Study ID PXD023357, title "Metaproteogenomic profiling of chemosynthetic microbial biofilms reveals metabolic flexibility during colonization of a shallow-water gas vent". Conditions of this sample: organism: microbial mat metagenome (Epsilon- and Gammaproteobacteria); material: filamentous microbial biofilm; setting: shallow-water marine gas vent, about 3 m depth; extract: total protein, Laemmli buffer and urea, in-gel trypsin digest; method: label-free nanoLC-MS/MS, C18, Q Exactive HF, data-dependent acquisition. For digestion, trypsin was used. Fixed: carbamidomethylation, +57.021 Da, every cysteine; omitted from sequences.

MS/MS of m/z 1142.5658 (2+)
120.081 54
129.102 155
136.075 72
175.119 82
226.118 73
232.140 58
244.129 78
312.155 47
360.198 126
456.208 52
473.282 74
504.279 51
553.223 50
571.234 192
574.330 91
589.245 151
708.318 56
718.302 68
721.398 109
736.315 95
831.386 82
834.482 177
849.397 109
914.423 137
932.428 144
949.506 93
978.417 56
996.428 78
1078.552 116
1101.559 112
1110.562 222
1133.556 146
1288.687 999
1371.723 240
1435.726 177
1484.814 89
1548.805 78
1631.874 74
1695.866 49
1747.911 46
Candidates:
1) ETDKDFLM(ox)PIEDIFTIQGR, 99%
Formula: C101H158N24O34S; Theoretical neutral mass: 2283.1093 Da; Bonds covered: 13 of 18; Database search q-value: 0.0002; Measured neutral mass: 2283.117 Da; Order taken from the database: E1-D5, P9-I10
Annotated peaks:
120.081 54 Imm-F
129.102 155 unassigned
136.075 72 unassigned
175.119 82 y(1)
226.118 73 unassigned
232.140 58 y(2)
244.129 78 int. DK
312.155 47 unassigned
360.198 126 y(3)
456.208 52 b(4)-H2O
473.282 74 y(4)
504.279 51 int. KDFL
553.223 50 unassigned
571.234 192 b(5)-H2O
574.330 91 y(5)
589.245 151 b(5)
708.318 56 a(6)
718.302 68 b(6)-H2O
721.398 109 y(6)
736.315 95 b(6)
831.386 82 b(7)-H2O
834.482 177 y(7)
849.397 109 b(7)
914.423 137 unassigned
932.428 144 b(8)-CH4SO
949.506 93 y(8)
978.417 56 b(8)-H2O
996.428 78 b(8)
1078.552 116 y(9)
1101.559 112 unassigned
1110.562 222 precursor-CH4SO 2+
1133.556 146 precursor-H2O 2+
1288.687 999 y(11)
1371.723 240 y(12)-CH4SO
1435.726 177 y(12)
1484.814 89 y(13)-CH4SO
1548.805 78 y(13)
1631.874 74 y(14)-CH4SO
1695.866 49 y(14)
1747.911 46 unassigned